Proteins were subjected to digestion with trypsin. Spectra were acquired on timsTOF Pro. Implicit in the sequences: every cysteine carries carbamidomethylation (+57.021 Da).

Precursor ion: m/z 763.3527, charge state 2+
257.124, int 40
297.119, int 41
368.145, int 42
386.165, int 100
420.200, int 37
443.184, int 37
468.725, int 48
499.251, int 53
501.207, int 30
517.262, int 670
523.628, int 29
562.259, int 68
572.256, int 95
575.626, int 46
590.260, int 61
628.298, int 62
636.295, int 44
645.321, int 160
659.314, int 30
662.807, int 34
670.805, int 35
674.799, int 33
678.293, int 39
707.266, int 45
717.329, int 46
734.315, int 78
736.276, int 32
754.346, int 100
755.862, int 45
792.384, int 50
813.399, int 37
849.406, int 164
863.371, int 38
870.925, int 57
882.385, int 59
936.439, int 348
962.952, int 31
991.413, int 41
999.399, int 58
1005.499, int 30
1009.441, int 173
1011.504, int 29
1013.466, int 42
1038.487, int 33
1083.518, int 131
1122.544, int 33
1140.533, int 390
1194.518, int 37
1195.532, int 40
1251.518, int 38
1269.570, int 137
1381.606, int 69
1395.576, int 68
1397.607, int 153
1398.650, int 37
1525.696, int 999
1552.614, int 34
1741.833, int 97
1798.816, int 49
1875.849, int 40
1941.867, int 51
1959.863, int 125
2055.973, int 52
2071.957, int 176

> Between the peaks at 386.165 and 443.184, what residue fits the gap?
Observed difference: 57.019. Matching residue: glycine (G). Residue mass: 57.021.

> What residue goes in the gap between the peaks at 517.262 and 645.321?
Gap 128.059: glutamine (Q), residue mass 128.059.

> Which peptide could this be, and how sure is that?
GAGAQ(+0.98)GFSGFQPSDAK
Match confidence: confident

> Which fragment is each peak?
{"y5": 517.262, "y6": 645.321, "y7": 792.384, "y8": 849.406, "y9": 936.439, "y9²⁺": 468.725, "y10": 1083.518, "y11": 1140.533, "y12": 1269.570, "y13²⁺": 670.805, "y14": 1397.607, "b4": 257.124, "b5": 386.165, "b6": 443.184, "b7": 590.260, "b9": 734.315, "b11": 1009.441, "y5-H2O": 499.251, "y6-NH3": 628.298, "y11-NH3²⁺": 562.259, "b7-H2O": 572.256, "b10-H2O": 863.371, "b11-H2O": 991.413, "parent-H2O²⁺": 754.346, "parent": 1525.696}